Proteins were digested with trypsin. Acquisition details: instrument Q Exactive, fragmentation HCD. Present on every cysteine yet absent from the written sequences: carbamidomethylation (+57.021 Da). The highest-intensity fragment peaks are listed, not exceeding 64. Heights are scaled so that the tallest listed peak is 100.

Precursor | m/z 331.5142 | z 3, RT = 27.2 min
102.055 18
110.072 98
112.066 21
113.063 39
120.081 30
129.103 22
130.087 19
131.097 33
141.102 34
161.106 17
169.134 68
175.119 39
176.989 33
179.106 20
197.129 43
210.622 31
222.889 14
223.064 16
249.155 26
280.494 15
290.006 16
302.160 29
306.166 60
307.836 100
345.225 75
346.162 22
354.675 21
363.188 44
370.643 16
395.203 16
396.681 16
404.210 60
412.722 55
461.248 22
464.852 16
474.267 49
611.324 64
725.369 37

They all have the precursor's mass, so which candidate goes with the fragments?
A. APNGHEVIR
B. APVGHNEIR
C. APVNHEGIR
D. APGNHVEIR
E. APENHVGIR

C - APVNHEGIR. Number of matched b and y ions: 3 for A, 5 for B, 9 for C, 3 for D and 4 for E.

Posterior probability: 99%
Peaks accounted for: 102.06 Imm-E, 110.07 Imm-H, 141.10 a2, 169.13 int PV-CO, 175.12 y1, 197.13 int PV, 306.17 y5^2, 307.84 y8^3, 345.23 y3, 354.68 y6-NH3^2, 363.19 y6^2, 404.21 y7-NH3^2, 412.72 y7^2, 461.25 y8^2, 474.27 y4, 611.32 y5, 725.37 y6